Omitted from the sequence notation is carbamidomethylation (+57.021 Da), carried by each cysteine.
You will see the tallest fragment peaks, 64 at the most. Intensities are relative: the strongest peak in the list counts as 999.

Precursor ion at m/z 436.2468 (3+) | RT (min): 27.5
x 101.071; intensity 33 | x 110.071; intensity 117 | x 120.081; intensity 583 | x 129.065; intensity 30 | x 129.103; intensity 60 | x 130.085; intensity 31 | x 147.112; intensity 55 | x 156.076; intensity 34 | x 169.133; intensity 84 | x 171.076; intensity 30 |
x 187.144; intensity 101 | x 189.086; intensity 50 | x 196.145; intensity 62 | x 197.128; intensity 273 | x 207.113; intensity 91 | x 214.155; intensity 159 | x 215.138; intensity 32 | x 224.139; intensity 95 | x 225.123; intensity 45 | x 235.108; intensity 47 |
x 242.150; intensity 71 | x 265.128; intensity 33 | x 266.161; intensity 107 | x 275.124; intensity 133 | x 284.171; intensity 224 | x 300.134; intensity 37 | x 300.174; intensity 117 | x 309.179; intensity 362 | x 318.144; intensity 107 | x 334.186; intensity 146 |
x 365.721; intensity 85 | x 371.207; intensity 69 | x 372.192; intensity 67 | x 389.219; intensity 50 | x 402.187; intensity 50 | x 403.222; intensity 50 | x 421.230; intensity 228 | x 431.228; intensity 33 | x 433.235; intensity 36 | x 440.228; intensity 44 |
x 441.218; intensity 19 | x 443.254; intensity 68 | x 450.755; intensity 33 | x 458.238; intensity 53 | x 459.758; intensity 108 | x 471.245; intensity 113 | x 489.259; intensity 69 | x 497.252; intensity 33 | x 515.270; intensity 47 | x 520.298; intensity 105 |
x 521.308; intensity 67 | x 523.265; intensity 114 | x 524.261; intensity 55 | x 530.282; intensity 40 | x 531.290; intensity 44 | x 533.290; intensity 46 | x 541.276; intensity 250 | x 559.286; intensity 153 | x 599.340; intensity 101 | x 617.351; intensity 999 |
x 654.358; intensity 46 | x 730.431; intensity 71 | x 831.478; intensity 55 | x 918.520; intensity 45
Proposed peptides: {"QLFSTLPVHHK": "99%"}
Formula: C61H95N17O15; Calculated mass: 1305.7194 Da; Mass error: -0.6 ppm; Cleavages seen: 9 of 10; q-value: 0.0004; Order not fixed by the main ion series: Q1-L2
Labelled peaks:
x 101.071; intensity 33; label a1 | x 110.071; intensity 117; label immonium H | x 120.081; intensity 583; label immonium F | x 129.065; intensity 30; label none | x 129.103; intensity 60; label y1-H2O | x 130.085; intensity 31; label y1-NH3 | x 147.112; intensity 55; label y1 | x 156.076; intensity 34; label none | x 169.133; intensity 84; label internal PV-CO | x 171.076; intensity 30; label internal ST-H2O |
x 187.144; intensity 101; label internal TL-CO | x 189.086; intensity 50; label internal ST | x 196.145; intensity 62; label none | x 197.128; intensity 273; label internal PV | x 207.113; intensity 91; label internal FS-CO | x 214.155; intensity 159; label a2 | x 215.138; intensity 32; label internal TL | x 224.139; intensity 95; label b2-H2O | x 225.123; intensity 45; label b2-NH3 | x 235.108; intensity 47; label internal FS |
x 242.150; intensity 71; label b2 | x 265.128; intensity 33; label none | x 266.161; intensity 107; label y2-H2O | x 275.124; intensity 133; label internal HH | x 284.171; intensity 224; label y2 | x 300.134; intensity 37; label none | x 300.174; intensity 117; label none | x 309.179; intensity 362; label y5^2 | x 318.144; intensity 107; label none | x 334.186; intensity 146; label internal PVH |
x 365.721; intensity 85; label y6^2 | x 371.207; intensity 69; label b3-H2O | x 372.192; intensity 67; label b3-NH3 | x 389.219; intensity 50; label b3 | x 402.187; intensity 50; label none | x 403.222; intensity 50; label y3-H2O | x 421.230; intensity 228; label y3 | x 431.228; intensity 33; label none | x 433.235; intensity 36; label none | x 440.228; intensity 44; label none |
x 441.218; intensity 19; label none | x 443.254; intensity 68; label none | x 450.755; intensity 33; label y8-H2O^2 | x 458.238; intensity 53; label b4-H2O | x 459.758; intensity 108; label y8^2 | x 471.245; intensity 113; label internal PVHH | x 489.259; intensity 69; label none | x 497.252; intensity 33; label none | x 515.270; intensity 47; label none | x 520.298; intensity 105; label y4 |
x 521.308; intensity 67; label y4 M+1 | x 523.265; intensity 114; label none | x 524.261; intensity 55; label none | x 530.282; intensity 40; label none | x 531.290; intensity 44; label none | x 533.290; intensity 46; label y9^2 | x 541.276; intensity 250; label none | x 559.286; intensity 153; label b5-H2O | x 599.340; intensity 101; label none | x 617.351; intensity 999; label y5 |
x 654.358; intensity 46; label none | x 730.431; intensity 71; label y6 | x 831.478; intensity 55; label y7 | x 918.520; intensity 45; label y8

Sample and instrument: Recorded for this sample: run type: standard; material: synthetic tryptic peptide pool. Tandem mass spectra were obtained on Orbitrap Fusion ETD by means of HCD fragmentation. Source: synthetic peptides.